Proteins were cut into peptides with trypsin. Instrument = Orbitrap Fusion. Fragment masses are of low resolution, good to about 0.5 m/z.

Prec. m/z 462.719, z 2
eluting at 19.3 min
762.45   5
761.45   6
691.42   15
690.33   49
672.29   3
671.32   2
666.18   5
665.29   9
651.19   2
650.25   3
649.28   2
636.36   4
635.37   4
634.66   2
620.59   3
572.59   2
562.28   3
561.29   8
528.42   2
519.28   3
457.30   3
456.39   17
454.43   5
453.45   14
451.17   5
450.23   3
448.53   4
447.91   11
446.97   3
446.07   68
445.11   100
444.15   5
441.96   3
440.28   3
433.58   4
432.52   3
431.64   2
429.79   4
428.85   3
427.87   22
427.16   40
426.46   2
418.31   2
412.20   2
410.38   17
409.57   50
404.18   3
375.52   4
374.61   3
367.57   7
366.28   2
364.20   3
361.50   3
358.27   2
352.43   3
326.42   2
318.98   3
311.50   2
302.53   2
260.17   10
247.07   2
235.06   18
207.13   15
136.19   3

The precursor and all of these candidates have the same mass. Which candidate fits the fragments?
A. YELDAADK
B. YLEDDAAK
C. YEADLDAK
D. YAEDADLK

D = YAEDADLK. Counting the matched b and y ions gives 4 for A, 5 for B, 4 for C and 9 for D.

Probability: 99%
Marked peaks:
a2+	207.13
b2+	235.06
y2+	260.17
b3+	364.20
a4+	451.17
y5+	561.29
y5+ iso1	562.28
b6+	665.29
y6-H2O+	672.29
y6+	690.33
y6+ iso1	691.42
y7+	761.45